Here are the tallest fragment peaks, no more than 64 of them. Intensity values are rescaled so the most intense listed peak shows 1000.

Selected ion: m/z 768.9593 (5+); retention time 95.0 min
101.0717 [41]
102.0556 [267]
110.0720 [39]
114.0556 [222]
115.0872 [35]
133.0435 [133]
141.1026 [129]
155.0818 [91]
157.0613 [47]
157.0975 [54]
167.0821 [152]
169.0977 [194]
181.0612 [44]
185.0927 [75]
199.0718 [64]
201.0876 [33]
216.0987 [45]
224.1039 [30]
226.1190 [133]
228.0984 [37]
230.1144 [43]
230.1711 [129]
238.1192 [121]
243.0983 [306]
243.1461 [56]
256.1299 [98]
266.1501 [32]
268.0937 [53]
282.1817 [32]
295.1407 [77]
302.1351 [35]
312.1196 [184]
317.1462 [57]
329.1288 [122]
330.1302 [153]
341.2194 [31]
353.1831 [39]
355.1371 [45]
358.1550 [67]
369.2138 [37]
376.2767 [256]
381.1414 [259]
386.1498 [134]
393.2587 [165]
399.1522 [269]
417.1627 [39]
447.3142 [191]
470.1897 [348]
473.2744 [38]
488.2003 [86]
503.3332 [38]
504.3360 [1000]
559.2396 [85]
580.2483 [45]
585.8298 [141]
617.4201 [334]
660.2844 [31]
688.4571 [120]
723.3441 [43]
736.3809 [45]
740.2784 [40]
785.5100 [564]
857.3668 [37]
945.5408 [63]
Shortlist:
- (+42.01)-AESSAATQS(+79.97)PSVSSSSSGAEPSALGGGGGSPGAC(+57.02)PALGAK(+229.16) | 0.55
- (+42.01)-AESSAATQSPSVSSSSSGAEPSALGGGGGS(+79.97)PGAC(+57.02)PALGAK(+229.16) | 0.10
Positional isomers that this scan does not fully resolve.
Measured neutral mass: 3839.760 Da
Ions assigned (best match):
101.0717: immonium Q
102.0556: immonium E
114.0556: b1
133.0435: immonium C(cam)
141.1026: internal-PA-CO
155.0818: internal-PG
157.0975: internal-PS-CO
167.0821: internal-PS-H2O
169.0977: internal-PA
185.0927: internal-PS
201.0876: internal-AE
216.0987: internal-SGA
226.1190: internal-PGA
230.1144: internal-TQ
230.1711: intact tag
238.1192: internal-PSA-H2O
243.0983: b2
256.1299: internal-PSA
282.1817: internal-PAL
302.1351: a3
312.1196: b3-H2O
317.1462: internal-SSAA
329.1288: internal-AC(+57.02)P
330.1302: b3
369.2138: internal-PSAL
376.2767: y1
386.1498: internal-PGAC(+57.02)
393.2587: y6 2+
399.1522: b4-H2O
417.1627: b4
447.3142: y2
470.1897: b5-H2O
473.2744: y7 2+
488.2003: b5
504.3360: y3
559.2396: b6
585.8298: y10 2+
617.4201: y4
660.2844: b7
688.4571: y5
785.5100: y6
857.3668: b9-H3PO4
945.5408: y7

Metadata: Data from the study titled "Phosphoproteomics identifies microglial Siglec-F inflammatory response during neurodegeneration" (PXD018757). The sample was sourced from Mus musculus. Conditions of this sample: method: TMT labelled, phosphopeptide enrichment, LC-MS/MS. Protein digestion was performed with trypsin. MS/MS fragmentation: HCD.